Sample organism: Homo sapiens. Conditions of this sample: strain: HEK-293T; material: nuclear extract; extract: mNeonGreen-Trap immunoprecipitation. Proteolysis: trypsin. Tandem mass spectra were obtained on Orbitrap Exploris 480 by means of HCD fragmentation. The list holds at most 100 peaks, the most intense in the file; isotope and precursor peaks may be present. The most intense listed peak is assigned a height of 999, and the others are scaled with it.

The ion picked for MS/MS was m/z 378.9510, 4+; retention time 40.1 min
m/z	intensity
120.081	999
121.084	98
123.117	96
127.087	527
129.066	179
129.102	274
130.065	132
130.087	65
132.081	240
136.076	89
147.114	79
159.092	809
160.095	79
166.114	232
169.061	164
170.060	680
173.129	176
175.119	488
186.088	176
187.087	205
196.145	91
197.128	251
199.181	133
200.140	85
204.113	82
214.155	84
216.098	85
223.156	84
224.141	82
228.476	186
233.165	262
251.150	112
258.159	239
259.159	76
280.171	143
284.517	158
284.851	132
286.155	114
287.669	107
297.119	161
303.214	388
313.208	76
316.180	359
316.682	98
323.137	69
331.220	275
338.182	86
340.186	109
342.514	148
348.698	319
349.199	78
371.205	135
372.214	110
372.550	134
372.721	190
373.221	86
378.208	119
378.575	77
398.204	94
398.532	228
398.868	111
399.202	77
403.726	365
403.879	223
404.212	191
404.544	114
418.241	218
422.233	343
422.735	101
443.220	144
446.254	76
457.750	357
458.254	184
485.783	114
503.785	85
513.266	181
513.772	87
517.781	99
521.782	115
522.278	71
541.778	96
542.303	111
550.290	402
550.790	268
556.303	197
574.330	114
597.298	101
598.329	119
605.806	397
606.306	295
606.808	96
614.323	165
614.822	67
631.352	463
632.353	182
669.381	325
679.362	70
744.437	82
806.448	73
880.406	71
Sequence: VWQGQAFHLDRR (99%)
Modified residues: none | Chemical formula: C68H101N23O17 | Calculated monoisotopic mass: 1511.7746 Da | Explained intensity: 41% | Bond coverage: 10 of 11 | Taxon: Homo sapiens | Order not shown by the fragments: V1-W2
Peak annotations: 175.119: y1, 331.220: y2, 166.114: y2^2+, 446.254: y3, 280.171: y4^2+, 348.698: y5^2+, 422.233: y6^2+, 457.750: y7^2+, 521.782: y8^2+, 550.290: y9^2+, 614.323: y10^2+, 286.155: b2, 313.208: y2-H2O, 542.303: y4-NH3, 679.362: y5-NH3, 340.186: y5-NH3^2+, 513.266: y8-NH3^2+, 541.778: y9-NH3^2+, 605.806: y10-NH3^2+, 258.159: a2, 522.278: internal HLDR, 120.081: Imm-F, 159.092: Imm-W, 121.084: Imm-F iso1, 160.095: Imm-W iso1, 349.199: y5^2+ iso1, 422.735: y6^2+ iso1, 458.254: y7^2+ iso1, 513.772: y8-NH3^2+ iso1, 550.790: y9^2+ iso1, 606.306: y10-NH3^2+ iso1, 606.808: y10-NH3^2+ iso2, 614.822: y10^2+ iso1
Likely also present: QIFLGGVDKR (3+), giving 303.214: y2, 418.241: y3, 574.330: y5, 631.352: y6, 744.437: y7